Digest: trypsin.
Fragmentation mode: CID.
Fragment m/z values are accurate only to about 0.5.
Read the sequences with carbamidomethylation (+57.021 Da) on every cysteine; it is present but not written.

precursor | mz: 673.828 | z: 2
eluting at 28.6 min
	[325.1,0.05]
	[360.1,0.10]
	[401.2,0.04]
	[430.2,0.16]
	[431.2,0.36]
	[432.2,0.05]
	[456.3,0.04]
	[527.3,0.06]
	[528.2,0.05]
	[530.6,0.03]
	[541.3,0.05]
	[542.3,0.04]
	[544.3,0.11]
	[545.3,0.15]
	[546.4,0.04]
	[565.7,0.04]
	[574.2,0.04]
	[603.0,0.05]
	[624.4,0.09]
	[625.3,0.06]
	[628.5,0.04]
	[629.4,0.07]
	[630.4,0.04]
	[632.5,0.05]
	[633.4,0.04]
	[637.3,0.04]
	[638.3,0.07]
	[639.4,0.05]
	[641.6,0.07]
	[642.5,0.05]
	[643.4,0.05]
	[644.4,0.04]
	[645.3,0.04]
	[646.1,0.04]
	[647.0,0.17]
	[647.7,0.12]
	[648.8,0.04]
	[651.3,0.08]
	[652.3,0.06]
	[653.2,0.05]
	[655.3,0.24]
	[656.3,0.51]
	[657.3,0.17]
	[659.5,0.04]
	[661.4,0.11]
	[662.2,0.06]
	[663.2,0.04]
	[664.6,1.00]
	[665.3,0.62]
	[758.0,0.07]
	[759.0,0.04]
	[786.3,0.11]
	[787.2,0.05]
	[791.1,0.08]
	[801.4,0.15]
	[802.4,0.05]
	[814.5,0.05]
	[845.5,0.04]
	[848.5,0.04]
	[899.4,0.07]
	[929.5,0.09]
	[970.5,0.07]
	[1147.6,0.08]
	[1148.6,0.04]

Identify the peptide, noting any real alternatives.
  QASMQQELANAR, probability 99%

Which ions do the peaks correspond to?
664.6 (precursor-H2O++), 656.3 (b6-H2O+), 431.2 (y4+), 655.3 (y6-H2O+), 657.3 (b6-H2O+ isotope), 801.4 (y7+), 544.3 (y5+), 786.3 (b7-NH3+), 360.1 (y3+), 929.5 (y8+), 1147.6 (y10+), 970.5 (b9-NH3+), 899.4 (b8-NH3+), 527.3 (y5-NH3+), 802.4 (y7+ isotope), 787.2 (b7-NH3+ isotope), 432.2 (y4+ isotope), 1148.6 (y10+ isotope)

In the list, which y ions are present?
y3, y4, y5, y7, y8 and y10.